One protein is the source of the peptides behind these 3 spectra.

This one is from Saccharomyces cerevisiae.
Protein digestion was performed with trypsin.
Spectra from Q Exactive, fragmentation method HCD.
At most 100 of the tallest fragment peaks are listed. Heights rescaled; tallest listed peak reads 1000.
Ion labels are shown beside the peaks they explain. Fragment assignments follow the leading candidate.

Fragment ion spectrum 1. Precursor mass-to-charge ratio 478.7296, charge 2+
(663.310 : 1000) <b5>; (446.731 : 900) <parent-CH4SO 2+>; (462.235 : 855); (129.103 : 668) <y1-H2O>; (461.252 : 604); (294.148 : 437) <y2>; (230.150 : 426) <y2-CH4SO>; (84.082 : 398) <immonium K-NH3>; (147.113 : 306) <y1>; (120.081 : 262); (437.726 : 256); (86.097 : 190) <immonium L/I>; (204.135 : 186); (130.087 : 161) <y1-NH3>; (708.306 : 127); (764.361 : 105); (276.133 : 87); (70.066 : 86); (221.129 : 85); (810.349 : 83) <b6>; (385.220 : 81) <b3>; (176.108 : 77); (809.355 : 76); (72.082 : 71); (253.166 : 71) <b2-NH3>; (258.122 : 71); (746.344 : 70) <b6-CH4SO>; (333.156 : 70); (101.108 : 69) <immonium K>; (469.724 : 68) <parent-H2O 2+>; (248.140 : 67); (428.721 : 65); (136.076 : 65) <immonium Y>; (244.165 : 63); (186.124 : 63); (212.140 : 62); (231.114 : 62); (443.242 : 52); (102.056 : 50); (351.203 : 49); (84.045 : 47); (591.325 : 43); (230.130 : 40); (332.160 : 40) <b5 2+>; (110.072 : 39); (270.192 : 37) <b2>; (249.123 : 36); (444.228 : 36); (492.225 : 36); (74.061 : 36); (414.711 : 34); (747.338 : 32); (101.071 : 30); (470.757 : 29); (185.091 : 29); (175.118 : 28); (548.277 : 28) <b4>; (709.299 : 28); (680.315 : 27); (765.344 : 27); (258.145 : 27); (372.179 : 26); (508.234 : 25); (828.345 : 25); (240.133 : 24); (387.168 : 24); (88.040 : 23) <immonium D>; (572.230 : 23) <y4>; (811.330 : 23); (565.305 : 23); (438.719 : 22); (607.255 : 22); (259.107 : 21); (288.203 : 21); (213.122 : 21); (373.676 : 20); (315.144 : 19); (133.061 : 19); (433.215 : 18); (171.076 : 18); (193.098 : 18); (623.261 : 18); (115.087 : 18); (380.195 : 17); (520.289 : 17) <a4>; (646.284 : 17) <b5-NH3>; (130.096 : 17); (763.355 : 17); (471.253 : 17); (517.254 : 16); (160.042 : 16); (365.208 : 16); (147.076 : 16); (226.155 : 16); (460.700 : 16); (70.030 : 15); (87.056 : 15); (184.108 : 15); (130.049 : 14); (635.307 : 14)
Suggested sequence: IRDYDM(ox)K (very strong)

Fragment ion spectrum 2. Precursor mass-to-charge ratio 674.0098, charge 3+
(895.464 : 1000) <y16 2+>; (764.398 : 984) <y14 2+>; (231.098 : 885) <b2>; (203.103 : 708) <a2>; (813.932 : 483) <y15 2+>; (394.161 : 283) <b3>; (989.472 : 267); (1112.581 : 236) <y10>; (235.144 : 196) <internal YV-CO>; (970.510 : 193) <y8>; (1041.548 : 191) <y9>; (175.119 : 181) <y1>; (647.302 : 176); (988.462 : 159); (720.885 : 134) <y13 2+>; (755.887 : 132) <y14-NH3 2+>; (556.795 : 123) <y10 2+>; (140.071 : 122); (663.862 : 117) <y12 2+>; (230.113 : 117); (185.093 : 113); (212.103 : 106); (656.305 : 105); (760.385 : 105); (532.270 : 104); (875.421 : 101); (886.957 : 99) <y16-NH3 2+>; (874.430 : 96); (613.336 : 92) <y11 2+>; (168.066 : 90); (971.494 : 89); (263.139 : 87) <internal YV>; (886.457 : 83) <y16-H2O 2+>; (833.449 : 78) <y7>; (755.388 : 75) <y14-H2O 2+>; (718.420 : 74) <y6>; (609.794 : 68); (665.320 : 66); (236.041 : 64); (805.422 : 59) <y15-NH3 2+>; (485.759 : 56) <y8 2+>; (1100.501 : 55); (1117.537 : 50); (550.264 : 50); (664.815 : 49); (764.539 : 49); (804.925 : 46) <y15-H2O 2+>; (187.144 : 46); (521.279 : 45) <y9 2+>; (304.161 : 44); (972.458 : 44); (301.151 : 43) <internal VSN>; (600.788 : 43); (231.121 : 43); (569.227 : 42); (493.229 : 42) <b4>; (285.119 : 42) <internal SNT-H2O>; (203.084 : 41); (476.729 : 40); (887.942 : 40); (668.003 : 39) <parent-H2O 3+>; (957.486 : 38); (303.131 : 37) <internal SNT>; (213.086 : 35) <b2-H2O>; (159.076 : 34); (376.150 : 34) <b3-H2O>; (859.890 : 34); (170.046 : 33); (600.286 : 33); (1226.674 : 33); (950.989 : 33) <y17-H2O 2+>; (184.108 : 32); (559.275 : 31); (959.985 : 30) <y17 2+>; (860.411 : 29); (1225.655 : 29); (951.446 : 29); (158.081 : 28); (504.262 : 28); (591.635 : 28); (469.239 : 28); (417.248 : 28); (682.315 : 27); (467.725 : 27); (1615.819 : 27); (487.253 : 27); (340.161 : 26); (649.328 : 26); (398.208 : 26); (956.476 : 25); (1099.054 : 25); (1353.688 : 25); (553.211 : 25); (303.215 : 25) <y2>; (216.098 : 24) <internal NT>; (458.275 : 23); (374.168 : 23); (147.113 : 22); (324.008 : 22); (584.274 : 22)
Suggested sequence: TEYVSNTIAAHDNTSLKR (very strong)

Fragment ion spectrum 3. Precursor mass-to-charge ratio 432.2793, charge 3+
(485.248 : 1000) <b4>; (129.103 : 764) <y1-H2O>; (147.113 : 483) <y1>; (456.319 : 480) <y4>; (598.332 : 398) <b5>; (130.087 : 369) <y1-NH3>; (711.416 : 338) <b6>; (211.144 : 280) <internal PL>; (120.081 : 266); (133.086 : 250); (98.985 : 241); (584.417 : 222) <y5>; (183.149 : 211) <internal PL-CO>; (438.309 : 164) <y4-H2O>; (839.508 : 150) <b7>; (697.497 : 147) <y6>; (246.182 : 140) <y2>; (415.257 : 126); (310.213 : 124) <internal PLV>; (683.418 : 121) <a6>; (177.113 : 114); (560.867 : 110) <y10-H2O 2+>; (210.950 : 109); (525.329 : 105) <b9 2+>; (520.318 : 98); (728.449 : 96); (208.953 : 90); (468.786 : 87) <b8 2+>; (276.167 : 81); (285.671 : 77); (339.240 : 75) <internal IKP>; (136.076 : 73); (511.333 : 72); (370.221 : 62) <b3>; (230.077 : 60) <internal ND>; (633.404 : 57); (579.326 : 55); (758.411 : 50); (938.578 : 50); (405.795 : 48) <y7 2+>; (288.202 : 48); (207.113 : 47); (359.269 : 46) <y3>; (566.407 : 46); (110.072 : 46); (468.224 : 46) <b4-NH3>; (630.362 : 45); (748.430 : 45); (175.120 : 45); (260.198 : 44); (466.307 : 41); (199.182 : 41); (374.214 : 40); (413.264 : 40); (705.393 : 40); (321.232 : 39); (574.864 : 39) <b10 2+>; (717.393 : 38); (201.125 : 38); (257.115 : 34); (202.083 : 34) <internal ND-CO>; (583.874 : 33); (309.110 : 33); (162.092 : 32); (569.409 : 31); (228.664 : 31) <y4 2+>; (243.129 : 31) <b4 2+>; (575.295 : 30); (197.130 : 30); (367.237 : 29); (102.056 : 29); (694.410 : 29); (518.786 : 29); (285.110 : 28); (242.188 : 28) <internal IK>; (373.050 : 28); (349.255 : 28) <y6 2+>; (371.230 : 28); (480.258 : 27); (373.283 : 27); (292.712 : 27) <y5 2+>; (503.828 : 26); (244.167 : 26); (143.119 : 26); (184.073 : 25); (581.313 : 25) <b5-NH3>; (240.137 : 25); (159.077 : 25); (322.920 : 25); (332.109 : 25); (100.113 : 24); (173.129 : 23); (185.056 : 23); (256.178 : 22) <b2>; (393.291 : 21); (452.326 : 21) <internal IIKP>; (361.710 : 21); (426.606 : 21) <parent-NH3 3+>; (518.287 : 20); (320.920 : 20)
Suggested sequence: RVNDIIKPLVK (very strong)

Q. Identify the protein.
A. RNA polymerase II-associated protein 1 (PAF1, P38351).

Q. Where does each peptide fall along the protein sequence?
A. TEYVSNTIAAHDNTSLKR (121-138), IRDYDMK (272-278), RVNDIIKPLVK (314-324).

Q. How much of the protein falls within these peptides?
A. 36 of 445 residues covered (8%).